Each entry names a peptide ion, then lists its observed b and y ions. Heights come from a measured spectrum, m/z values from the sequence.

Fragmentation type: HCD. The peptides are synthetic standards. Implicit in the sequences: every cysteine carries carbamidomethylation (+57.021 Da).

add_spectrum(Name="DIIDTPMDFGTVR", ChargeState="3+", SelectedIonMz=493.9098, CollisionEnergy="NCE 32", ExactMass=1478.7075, x=[175.119, 229.118, 274.187, 342.202, 375.235, 432.257, 457.229, 461.726, 512.250, 558.277, 579.325, 694.352, 825.392, 922.445, 1138.520], ab=[281, 999, 47, 121, 77, 574, 124, 341, 87, 349, 523, 591, 203, 265, 46], ann=["y1", "b2", "y2", "b3", "y3", "y4", "b4", "y8++", "y9++", "b5", "y5", "y6", "y7", "y8", "y10"])

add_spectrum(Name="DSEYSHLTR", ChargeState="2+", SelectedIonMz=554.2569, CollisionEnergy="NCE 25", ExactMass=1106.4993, x=[175.119, 203.066, 263.658, 276.167, 307.174, 332.109, 388.706, 389.251, 453.227, 495.172, 496.743, 526.310, 582.204, 613.342, 719.263, 776.405, 832.347, 905.448, 933.395, 992.480], ab=[143, 228, 54, 271, 66, 454, 448, 281, 515, 113, 841, 465, 62, 999, 102, 678, 121, 216, 61, 6], ann=["y1", "b2", "y4++", "y2", "y5++", "b3", "y6++", "y3", "y7++", "b4", "y8++", "y4", "b5", "y5", "b6", "y6", "b7", "y7", "b8", "y8"])

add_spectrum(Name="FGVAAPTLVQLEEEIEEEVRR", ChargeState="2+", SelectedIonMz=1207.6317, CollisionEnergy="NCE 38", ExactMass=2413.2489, x=[175.119, 205.097, 304.166, 331.220, 375.203, 430.288, 446.240, 543.293, 559.331, 644.340, 659.318, 688.374, 715.860, 757.424, 779.889, 817.416, 829.423, 856.493, 885.965, 930.500, 936.489, 984.551, 985.015, 1020.534, 1056.053, 1059.543, 1105.587, 1134.098, 1188.585, 1317.628, 1430.712, 1484.763, 1558.771, 1597.847, 1657.839, 1855.932, 1969.024], ab=[941, 600, 999, 65, 547, 260, 231, 57, 219, 43, 29, 244, 34, 123, 69, 70, 83, 80, 78, 160, 48, 28, 526, 216, 118, 164, 66, 45, 143, 125, 98, 55, 130, 80, 77, 49, 79], ann=["y1", "b2", "b3", "y2", "b4", "y3", "b5", "b6", "y4", "b7", "y10++", "y5", "y11++", "b8", "y12++", "y6", "y13++", "b9", "y14++", "y7", "y15++", "b10", "y16++", "y17++", "y18++", "y8", "y19++", "y20++", "y9", "y10", "y11", "b14", "y12", "b15", "y13", "b17", "y16"])

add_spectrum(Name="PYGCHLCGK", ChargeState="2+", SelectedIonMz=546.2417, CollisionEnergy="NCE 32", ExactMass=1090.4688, x=[147.113, 204.134, 261.123, 364.165, 416.184, 477.249, 497.715, 614.308, 728.318, 774.339, 831.360, 994.423], ab=[603, 305, 131, 399, 86, 121, 515, 103, 123, 72, 999, 667], ann=["y1", "y2", "b2", "y3", "y7++", "y4", "y8++", "y5", "b6", "y6", "y7", "y8"])

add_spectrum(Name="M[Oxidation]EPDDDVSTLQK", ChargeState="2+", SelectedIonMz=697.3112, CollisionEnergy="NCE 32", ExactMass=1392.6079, x=[147.113, 275.171, 277.085, 388.255, 489.303, 559.272, 576.335, 675.404, 790.430, 905.457, 1020.484, 1117.537], ab=[220, 108, 345, 44, 53, 752, 176, 117, 117, 166, 255, 999], ann=["y1", "y2", "b2", "y3", "y4", "y10++", "y5", "y6", "y7", "y8", "y9", "y10"])

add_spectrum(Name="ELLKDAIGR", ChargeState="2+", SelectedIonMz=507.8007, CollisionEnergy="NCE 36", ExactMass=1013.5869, x=[175.119, 232.140, 243.134, 330.195, 345.224, 356.218, 386.737, 416.262, 443.279, 531.289, 599.340, 659.383, 670.377, 772.468, 783.461, 885.552], ab=[104, 86, 322, 212, 81, 7, 130, 551, 46, 999, 23, 785, 6, 492, 7, 6], ann=["y1", "y2", "b2", "y6++", "y3", "b3", "y7++", "y4", "y8++", "y5", "b5", "y6", "b6", "y7", "b7", "y8"])